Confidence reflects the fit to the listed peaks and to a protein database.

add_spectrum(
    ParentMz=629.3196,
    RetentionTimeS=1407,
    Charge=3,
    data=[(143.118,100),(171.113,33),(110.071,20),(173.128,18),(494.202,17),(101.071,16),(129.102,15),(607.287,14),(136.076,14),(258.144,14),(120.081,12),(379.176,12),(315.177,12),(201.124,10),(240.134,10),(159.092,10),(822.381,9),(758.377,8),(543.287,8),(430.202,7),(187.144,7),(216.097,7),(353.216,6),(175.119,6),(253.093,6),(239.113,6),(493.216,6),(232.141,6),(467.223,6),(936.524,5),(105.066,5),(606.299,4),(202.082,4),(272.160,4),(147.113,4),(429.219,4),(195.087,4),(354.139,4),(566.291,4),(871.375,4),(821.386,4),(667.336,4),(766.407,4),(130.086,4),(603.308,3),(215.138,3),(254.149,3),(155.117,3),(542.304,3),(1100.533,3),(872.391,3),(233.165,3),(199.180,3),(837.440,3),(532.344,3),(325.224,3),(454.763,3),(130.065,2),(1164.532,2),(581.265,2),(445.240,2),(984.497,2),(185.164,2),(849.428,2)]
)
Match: GLSILTHDVQSQLN(deam)M(ox)GR
Probability correct: 0.85
Also possible: GLSILTHDVQSQ(deam)LNM(ox)GR [0.10]
Positional isomers that this scan does not fully resolve.
PTMs: deamidation on N14 and oxidation on M15
Theoretical neutral mass: 1884.9364 Da
Precursor error: +0.3 ppm
Protein match: Talin rod domain-containing protein 1 (TLNRD1, Q9H1K6)
Residues: 88-104
Order taken from the database: G1-L2, I4-H7, S11-Q12
Peaks accounted for under the best match: 143.118: a2 | 171.113: b2 | 110.071: immonium H | 173.128: internal LS-CO | 494.202: y4 | 101.071: immonium Q | 607.287: y5 | 258.144: b3 | 379.176: y3 | 315.177: y3-CH4SO | 201.124: internal LS | 240.134: b3-H2O | 822.381: y7 | 758.377: y7-CH4SO | 543.287: y5-CH4SO | 430.202: y4-CH4SO | 187.144: internal LT-CO | 216.097: internal QS | 353.216: b4-H2O | 175.119: y1 | 253.093: internal HD | 239.113: internal TH | 232.141: y2 | 467.223: internal LTHD | 936.524: b9 | 354.139: internal THD | 215.138: internal LT | 1100.533: y10-CH4SO | 837.440: b8 | 1164.532: y10 | 849.428: y15-H2O 2+

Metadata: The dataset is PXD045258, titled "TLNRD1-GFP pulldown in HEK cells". Sample species: Homo sapiens. Sample details: strain: HEK293T; material: cell lysate; genotype: transient expression of GFP-TLNRD1; treatment: GFP-TLNRD1 bait; medium: DMEM with 10% fetal bovine serum; extract: GFP-Trap pulldown. Protein cleavage by trypsin. Acquired on Orbitrap Fusion Lumos with HCD.